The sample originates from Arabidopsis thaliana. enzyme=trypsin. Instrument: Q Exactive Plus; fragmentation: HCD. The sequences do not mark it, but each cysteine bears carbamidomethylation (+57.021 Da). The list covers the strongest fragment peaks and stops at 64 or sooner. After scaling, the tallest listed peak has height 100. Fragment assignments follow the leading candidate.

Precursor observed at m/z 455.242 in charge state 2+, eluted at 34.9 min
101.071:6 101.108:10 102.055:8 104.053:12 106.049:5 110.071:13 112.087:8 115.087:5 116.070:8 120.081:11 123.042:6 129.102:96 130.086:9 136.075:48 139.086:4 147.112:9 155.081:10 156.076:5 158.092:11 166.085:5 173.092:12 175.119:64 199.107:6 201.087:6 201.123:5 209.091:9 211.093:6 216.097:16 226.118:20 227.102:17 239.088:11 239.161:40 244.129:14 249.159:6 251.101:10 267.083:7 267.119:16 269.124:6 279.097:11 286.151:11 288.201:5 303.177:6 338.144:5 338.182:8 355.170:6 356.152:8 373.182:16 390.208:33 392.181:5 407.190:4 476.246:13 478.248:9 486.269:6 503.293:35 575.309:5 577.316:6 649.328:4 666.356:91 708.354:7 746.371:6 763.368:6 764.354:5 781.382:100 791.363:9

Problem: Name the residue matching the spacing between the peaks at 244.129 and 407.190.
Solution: Between the peaks lies a gap of 163.061, matching tyrosine (Y), for which the residue mass is 163.063.

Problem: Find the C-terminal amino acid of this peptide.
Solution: R = arginine.

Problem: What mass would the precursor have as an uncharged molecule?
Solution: Applying (m/z − 1.00728) × 2 yields 908.469 Da.

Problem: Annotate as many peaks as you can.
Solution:
  101.071 Q immonium
  101.108 a1
  112.087 R-NH3 immonium
  136.075 Y immonium
  158.092 y1-NH3
  175.119 y1
  201.123 internal LS
  216.097 internal SQ
  226.118 b2-H2O
  227.102 b2-NH3
  244.129 b2
  251.101 internal DY-CO
  279.097 internal DY
  286.151 y2-NH3
  303.177 y2
  373.182 y3-NH3
  390.208 y3
  392.181 internal DYL
  407.190 b3
  486.269 y4-NH3
  503.293 y4
  649.328 y5-NH3
  666.356 y5
  763.368 y6-H2O
  764.354 y6-NH3
  781.382 y6

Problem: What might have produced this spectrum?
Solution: KDYLSQR [99%]

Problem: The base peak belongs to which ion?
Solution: You are looking at y6 at m/z 781.382, which corresponds to the last 6 residues (DYLSQR), charge 1+.

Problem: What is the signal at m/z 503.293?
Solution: Assignment for m/z 503.293: y4, i.e. the last 4 residues (LSQR), charge 1+.

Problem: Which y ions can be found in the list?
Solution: y1, y2, y3, y4, y5 and y6.